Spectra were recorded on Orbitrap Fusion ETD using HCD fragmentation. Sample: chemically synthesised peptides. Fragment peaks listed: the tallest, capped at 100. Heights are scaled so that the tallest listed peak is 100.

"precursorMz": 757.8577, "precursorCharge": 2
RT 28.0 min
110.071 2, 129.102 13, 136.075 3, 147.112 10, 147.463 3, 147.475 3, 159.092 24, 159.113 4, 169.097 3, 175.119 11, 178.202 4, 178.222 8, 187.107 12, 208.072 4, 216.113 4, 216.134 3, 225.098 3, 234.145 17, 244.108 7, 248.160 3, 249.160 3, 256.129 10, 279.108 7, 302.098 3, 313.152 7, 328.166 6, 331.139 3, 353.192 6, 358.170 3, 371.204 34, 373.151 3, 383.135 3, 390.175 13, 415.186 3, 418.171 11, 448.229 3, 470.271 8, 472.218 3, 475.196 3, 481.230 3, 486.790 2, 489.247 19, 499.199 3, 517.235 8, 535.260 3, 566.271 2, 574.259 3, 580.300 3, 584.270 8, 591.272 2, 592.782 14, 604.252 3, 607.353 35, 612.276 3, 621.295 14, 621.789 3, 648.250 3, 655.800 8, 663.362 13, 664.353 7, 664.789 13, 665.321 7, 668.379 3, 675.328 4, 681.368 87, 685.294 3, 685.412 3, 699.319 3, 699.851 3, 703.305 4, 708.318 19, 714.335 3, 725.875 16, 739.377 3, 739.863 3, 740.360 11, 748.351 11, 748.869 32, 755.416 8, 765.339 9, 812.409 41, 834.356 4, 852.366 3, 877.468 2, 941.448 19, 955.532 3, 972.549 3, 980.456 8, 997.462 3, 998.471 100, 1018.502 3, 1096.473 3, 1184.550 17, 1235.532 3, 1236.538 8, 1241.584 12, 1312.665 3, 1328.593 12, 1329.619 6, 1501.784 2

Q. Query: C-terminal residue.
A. That is lysine (K).

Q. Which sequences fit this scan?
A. VSSGWGEMPNVHSK - 99%

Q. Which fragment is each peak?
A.
Imm-H 110.071
y1-H2O 129.102
y1 147.112
Imm-W 159.092
a2 159.113
b2-H2O 169.097
b2 187.107
GW-CO internal 216.113
y2-H2O 216.134
HS internal 225.098
y2 234.145
GW internal 244.108
b3-H2O 256.129
b4-H2O 313.152
SGW internal 331.139
y3-H2O 353.192
y3 371.204
WGE internal 373.151
SSGW internal 418.171
PNVH internal 448.229
y4 470.271
a5 489.247
b5 517.235
PNVHS internal 535.260
b6 574.259
y10-NH3(2+) 584.270
y10(2+) 592.782
y11-H2O(2+) 612.276
y11(2+) 621.295
y11(2+) isotope 621.789
y12-H2O(2+) 655.800
y6-H2O 663.362
y6-NH3 664.353
y6 681.368
b7-H2O 685.294
y13-H2O(2+) 699.319
b7 703.305
y13(2+) 708.318
y7 812.409
b8 834.356
y8 941.448
y9-H2O 980.456
y9 998.471
y10 1184.550
y11 1241.584
y12 1328.593
Probable second peptide in the scan: GEDLQSISPGSRLR, 2+, precursor 757.90. Ions: y1 175.119, b3 302.098, b4 415.186, y6 685.412, y9 972.549